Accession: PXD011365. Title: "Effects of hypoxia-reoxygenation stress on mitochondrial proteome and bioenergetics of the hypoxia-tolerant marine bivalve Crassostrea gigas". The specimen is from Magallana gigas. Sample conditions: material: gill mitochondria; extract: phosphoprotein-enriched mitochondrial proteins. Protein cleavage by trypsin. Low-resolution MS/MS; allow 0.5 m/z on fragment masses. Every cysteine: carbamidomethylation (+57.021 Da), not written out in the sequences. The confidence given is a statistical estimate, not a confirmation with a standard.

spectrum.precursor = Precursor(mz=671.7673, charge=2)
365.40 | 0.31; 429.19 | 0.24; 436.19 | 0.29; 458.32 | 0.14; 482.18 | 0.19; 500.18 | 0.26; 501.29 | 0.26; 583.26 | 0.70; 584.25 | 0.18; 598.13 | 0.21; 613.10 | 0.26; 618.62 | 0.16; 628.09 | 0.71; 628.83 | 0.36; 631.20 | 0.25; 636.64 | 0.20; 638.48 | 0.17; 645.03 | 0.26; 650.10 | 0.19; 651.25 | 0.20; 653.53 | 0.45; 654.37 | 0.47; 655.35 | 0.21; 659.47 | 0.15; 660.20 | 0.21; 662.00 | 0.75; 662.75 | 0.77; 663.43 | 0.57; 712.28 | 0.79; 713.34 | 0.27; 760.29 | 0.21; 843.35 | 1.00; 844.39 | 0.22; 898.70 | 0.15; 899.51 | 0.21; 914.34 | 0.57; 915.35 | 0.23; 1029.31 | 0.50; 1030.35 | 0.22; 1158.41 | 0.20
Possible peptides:
1. SPEDAMEFCEK 0.99
PTMs: only the fixed ones
Formula: C55H83N13O22S2
Precursor error: -1.2 ppm
Peak labels: 429.19 b4; 436.19 y3; 482.18 b5-H2O; 500.18 b5; 583.26 y4; 584.25 y4 iso1; 628.09 y10^2; 631.20 b6; 662.75 precursor-H2O^2; 712.28 y5; 713.34 y5 iso1; 760.29 b7; 843.35 y6; 844.39 y6 iso1; 914.34 y7; 915.35 y7 iso1; 1029.31 y8; 1030.35 y8 iso1; 1158.41 y9